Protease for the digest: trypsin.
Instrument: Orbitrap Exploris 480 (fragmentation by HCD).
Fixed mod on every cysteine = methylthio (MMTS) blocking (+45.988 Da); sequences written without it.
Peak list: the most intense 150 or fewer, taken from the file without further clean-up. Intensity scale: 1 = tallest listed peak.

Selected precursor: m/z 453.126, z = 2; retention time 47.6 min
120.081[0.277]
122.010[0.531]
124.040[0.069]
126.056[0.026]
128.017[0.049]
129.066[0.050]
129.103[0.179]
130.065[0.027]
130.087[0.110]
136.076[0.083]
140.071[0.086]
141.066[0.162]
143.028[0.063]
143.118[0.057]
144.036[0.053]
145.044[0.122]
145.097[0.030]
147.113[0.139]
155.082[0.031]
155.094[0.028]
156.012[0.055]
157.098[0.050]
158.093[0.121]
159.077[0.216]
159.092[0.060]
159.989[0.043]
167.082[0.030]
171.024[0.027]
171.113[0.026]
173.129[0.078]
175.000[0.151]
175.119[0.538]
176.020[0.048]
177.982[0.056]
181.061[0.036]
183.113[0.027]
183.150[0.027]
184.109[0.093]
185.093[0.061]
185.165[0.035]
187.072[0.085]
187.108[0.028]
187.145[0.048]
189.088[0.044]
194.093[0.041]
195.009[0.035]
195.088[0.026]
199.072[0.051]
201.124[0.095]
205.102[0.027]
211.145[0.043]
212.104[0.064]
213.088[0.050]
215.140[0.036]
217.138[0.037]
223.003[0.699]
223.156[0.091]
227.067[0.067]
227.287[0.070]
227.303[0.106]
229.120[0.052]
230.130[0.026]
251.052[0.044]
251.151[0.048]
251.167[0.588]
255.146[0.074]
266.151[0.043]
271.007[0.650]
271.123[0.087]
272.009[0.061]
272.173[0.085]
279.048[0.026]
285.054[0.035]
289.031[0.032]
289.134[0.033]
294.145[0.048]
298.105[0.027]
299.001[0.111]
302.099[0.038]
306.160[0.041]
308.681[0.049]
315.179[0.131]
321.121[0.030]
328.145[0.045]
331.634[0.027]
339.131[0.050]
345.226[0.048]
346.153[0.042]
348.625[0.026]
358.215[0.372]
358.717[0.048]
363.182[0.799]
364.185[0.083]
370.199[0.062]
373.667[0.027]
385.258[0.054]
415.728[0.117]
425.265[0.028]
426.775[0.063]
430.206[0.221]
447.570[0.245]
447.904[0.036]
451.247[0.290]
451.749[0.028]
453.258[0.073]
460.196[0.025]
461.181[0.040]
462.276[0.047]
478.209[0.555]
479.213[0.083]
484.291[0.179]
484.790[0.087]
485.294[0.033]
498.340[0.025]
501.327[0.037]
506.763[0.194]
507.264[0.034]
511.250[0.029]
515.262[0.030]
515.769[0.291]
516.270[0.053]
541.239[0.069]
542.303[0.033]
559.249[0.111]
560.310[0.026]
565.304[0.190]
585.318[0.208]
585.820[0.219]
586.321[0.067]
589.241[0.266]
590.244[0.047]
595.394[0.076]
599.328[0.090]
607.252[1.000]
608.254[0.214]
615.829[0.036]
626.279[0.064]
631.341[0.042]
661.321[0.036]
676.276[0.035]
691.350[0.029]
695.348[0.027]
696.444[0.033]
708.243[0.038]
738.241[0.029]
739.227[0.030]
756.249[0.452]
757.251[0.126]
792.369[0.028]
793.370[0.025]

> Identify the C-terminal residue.
R, arginine.

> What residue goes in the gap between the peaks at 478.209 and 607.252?
The two peaks differ by 129.043; this matches glutamate (E), residue mass 129.043.

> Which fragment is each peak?
y1 +R at 175.119, y2 +M at 306.160, y3 +G at 363.182, y4 +D at 478.209, y5 +E at 607.252, y6 +C at 756.249, b2 +CC at 299.001, y1-NH3 at 158.093, y2-NH3 at 289.134, y3-NH3 at 346.153, y4-H2O at 460.196, y4-NH3 at 461.181, y5-H2O at 589.241, y6-H2O at 738.241, y6-NH3 at 739.227, a1 at 122.010, a2 at 271.007, internal-EDG at 302.099, a2+i at 272.009, y3+i at 364.185, y4+i at 479.213, y5-H2O+i at 590.244, y5+i at 608.254, y6+i at 757.251

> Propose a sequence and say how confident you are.
1. CCEDGMR | firm

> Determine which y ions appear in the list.
y1, y2, y3, y4, y5 and y6.